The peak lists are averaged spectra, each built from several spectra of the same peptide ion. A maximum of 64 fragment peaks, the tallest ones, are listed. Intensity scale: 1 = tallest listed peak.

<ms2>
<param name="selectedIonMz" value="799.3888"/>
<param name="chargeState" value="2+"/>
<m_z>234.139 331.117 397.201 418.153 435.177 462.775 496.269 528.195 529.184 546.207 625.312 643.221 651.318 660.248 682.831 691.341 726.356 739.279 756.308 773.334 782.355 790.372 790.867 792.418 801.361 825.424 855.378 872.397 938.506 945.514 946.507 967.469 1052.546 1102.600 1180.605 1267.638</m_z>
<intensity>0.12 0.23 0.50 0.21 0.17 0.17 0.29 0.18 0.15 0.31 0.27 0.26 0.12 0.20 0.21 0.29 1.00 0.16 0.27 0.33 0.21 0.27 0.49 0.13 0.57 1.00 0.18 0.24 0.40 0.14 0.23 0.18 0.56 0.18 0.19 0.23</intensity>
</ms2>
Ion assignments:
ion	m/z
y2	234.139
b3	331.117
y3	397.201
b4	418.153
y4	496.269
b5-H2O	528.195
b5-NH3	529.184
b5	546.207
y5	625.312
b6-NH3	643.221
b6	660.248
y12-NH3^2+	682.831
y12^2+	691.341
y6	726.356
b7-NH3	756.308
b7	773.334
p-H2O^2+	790.372
p-NH3^2+	790.867
y7	825.424
b8-NH3	855.378
b8	872.397
y8	938.506
y9	1052.546
y10	1180.605
y11	1267.638
Shortlist: {"SENSQNLVTEVYSK": "99%"}
PTMs: none; Molecular formula: C67H108N18O27; Bond coverage: 11 of 13; Stretches of unproven order: S1-E2, S13-K14

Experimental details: Taxon: Zea mays. Fragmentation: CID.